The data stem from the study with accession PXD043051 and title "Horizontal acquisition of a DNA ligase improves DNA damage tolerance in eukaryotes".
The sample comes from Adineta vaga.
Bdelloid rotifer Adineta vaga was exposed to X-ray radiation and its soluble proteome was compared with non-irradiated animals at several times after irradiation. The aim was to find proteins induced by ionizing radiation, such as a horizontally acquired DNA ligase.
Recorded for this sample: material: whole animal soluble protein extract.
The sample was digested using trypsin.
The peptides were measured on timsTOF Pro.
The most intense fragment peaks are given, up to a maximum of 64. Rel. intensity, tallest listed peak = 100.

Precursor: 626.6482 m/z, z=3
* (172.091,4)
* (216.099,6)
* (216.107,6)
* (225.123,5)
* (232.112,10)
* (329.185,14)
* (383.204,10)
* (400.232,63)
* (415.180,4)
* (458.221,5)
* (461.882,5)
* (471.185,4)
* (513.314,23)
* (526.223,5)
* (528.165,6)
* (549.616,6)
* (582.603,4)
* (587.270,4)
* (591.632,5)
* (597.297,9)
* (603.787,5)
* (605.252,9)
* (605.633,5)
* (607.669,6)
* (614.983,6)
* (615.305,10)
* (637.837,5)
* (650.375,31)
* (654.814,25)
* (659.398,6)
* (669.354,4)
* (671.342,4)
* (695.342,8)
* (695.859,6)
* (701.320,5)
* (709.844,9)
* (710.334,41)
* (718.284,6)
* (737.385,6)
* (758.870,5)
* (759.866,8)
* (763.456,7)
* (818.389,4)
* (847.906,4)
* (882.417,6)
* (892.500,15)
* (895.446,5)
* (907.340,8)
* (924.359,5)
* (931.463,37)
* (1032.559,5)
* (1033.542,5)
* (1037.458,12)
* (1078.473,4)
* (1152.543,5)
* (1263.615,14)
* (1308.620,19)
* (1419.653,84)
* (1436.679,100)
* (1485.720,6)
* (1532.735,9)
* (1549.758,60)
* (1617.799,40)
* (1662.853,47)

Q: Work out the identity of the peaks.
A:
m/z 1436.679: y12
m/z 1419.653: y12-NH3
m/z 400.232: y3
m/z 1549.758: y13
m/z 1662.853: y14
m/z 710.334: y12-NH3++
m/z 650.375: y5
m/z 654.814: y11++
m/z 513.314: y4
m/z 1308.620: y11
m/z 892.500: y7
m/z 329.185: b3
m/z 383.204: y3-NH3
m/z 1532.735: y13-NH3
m/z 709.844: y12-H2O++
m/z 597.297: y10++
m/z 763.456: y6
m/z 216.099: b2

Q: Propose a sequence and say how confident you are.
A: SQIIQDGEDELHIPQR (confidence 0.99)

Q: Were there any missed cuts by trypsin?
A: No.

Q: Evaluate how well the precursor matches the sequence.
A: theoretical_mz=626.6499; error=-2.7 ppm.

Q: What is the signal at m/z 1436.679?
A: The signal at m/z 1436.679 corresponds to y12, namely the last 12 residues (QDGEDELHIPQR), charge 1+.